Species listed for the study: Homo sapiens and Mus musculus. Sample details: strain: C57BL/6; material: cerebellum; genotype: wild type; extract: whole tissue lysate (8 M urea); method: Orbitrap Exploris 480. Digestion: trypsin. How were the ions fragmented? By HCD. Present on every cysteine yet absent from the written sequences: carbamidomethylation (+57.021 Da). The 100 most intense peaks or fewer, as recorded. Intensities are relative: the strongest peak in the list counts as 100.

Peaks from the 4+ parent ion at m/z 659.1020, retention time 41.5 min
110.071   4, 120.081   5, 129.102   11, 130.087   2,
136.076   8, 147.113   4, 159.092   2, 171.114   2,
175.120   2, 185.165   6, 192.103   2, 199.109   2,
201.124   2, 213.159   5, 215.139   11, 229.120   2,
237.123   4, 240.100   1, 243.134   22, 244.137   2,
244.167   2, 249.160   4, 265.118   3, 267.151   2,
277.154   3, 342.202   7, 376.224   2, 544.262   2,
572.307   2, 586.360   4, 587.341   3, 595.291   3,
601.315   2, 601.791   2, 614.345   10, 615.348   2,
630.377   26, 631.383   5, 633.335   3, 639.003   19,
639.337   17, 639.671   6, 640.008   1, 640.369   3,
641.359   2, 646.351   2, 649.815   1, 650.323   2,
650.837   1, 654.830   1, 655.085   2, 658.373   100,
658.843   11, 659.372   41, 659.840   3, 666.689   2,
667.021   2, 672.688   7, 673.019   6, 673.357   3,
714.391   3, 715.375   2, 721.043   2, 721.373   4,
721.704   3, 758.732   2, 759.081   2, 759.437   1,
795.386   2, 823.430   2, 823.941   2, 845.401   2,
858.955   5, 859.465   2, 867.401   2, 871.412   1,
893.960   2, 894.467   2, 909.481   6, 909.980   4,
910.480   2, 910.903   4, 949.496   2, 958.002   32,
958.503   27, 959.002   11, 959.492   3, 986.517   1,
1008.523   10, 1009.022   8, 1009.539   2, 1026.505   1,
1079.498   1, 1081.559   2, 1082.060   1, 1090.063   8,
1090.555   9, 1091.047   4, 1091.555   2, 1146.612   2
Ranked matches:
1. IEVLYTPTAMIRPEPAHPREGQK (0.99)
Monoisotopic mass: 2632.3795 Da | Precursor mass error: -0.2 ppm | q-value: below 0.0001 | Source protein: Cell adhesion molecule 3 (Cadm3, Q99N28) | Residues: 225-247 | Organism: Mus musculus
Peaks accounted for:
147.113,y1
714.391,y6
823.430,y14^2
858.955,y15^2
909.481,y16^2
958.002,y17^2
639.003,y17^3
1008.523,y18^2
672.688,y18^3
1090.063,y19^2
1146.612,y20^2
243.134,b2
342.202,b3
129.102,y1-H2O
130.087,y1-NH3
949.496,y17-NH3^2
1081.559,y19-NH3^2
215.139,a2
171.114,internal-TP-CO
185.165,internal-VL-CO
199.109,internal-TP
201.124,internal-EV-CO
213.159,internal-VL
229.120,internal-EV
237.123,internal-YT-CO
249.160,internal-LY-CO
265.118,internal-YT
277.154,internal-LY
376.224,internal-VLY
110.071,Imm-H
136.076,Imm-Y
244.137,b2+i
639.337,y17^3+i
639.671,y17^3+2i
640.008,y17^3+3i
673.019,y18^3+i
673.357,y18^3+2i
909.980,y16^2+i
910.480,y16^2+2i
958.503,y17^2+i
959.002,y17^2+2i
1009.022,y18^2+i
1082.060,y19-NH3^2+i